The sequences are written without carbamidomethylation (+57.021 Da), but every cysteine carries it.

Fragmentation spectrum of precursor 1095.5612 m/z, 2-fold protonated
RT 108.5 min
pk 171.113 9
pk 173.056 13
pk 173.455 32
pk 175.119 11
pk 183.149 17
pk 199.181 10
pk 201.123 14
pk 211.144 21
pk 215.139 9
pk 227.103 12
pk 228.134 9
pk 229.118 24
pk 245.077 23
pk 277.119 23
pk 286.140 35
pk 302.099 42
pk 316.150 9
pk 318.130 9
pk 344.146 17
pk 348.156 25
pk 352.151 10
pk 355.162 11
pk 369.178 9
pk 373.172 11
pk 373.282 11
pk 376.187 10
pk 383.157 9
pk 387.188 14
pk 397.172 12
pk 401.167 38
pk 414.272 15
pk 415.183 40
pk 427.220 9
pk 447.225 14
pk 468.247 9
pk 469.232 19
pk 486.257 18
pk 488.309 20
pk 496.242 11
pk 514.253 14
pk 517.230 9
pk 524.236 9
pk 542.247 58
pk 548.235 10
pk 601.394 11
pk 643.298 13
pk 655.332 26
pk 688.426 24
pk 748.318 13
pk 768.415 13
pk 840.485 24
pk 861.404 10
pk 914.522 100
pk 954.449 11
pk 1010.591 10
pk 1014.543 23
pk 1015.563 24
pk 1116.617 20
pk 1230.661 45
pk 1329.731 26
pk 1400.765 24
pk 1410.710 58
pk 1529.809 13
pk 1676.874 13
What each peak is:
914.522 → y(8)
542.247 → internal-PESLD
1230.661 → y(11)
302.099 → internal-GDE
415.183 → b(4)
401.167 → internal-GDEV
286.140 → b(3)
1329.731 → y(12)
655.332 → internal-PESLDL
348.156 → internal-FEA
1015.563 → y(9)
1400.765 → y(13)
688.426 → y(6)
1116.617 → y(10)
488.309 → y(4)
486.257 → a(5)
344.146 → internal-DEV
514.253 → b(5)
447.225 → internal-VFEA
387.188 → a(4)
1676.874 → y(15)
1529.809 → y(14)
397.172 → b(4)-H2O
373.282 → y(3)
496.242 → b(5)-H2O
601.394 → y(5)
861.404 → b(8)
376.187 → internal-EVF
171.113 → b(2)
427.220 → internal-PESL
316.150 → internal-SLD
What it could be: {"IGDEVFEAVNTTPESLDLIK": "99%"}
Modified residues: none
Intensity explained: 59%
Backbone bonds with an ion: 15 of 19
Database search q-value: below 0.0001
Source protein: UDP-N-acetylmuramoyl-L-alanyl-D-glutamate--2,6-diaminopimelate ligase (murE, D5RBF3)
Position in protein: 138-157

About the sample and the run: Derived from Fusobacterium nucleatum subsp. nucleatum ATCC 23726. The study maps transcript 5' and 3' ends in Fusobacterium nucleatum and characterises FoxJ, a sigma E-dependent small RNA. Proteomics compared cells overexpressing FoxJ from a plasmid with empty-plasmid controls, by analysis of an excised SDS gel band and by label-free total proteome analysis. Sample details: strain: ATCC 23726; material: cells; genome: NZ_CP028109.1. Peptides were generated by digestion with trypsin. The instrument in this experiment was Orbitrap Fusion; ions were fragmented by HCD.